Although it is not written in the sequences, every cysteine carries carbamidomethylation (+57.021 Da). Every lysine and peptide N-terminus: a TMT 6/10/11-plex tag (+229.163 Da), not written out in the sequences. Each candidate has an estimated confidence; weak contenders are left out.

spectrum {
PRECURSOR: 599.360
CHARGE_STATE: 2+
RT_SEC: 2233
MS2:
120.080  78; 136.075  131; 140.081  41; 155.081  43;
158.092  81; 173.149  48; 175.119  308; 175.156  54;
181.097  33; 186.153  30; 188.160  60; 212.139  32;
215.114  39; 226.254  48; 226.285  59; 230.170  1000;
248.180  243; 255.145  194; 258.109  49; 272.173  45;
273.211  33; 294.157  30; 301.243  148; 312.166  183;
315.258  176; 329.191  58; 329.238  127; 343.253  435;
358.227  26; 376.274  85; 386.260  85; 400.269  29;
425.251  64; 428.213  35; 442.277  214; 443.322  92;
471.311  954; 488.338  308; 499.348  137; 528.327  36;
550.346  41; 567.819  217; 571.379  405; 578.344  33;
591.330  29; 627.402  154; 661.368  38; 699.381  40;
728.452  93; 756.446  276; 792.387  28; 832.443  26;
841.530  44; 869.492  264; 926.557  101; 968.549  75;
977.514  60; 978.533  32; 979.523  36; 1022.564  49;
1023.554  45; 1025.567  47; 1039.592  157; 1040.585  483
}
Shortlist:
- VGIQELGPR [99%]
Monoisotopic mass: 1196.7080 Da
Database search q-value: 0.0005
Species: Homo sapiens
Order taken from the database: none
Marked peaks:
m/z 230.170: cleaved tag
m/z 175.119: y1
m/z 756.446: b5
m/z 869.492: y8
m/z 442.277: y4
m/z 255.145: y2-NH3
m/z 312.166: y3-NH3
m/z 627.402: b4
m/z 301.243: a1
m/z 499.348: b3
m/z 329.238: b1
m/z 926.557: b7
m/z 728.452: a5
m/z 386.260: b2
m/z 158.092: y1-NH3
m/z 425.251: y4-NH3
m/z 329.191: y3
m/z 272.173: y2
m/z 699.381: y6
m/z 428.213: int GIQE

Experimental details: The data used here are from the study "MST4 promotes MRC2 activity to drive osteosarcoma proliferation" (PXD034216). Source organism: Homo sapiens. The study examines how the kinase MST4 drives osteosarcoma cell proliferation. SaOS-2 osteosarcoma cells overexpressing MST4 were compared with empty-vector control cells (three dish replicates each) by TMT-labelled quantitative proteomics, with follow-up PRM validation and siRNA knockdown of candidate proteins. Recorded for this sample: strain: SaOS-2; material: osteosarcoma cells; tmt mix: MST4 overexpression and empty vector control, three replicates each. The peptides result from digestion with trypsin. MS/MS on Orbitrap Fusion, fragmentation by HCD.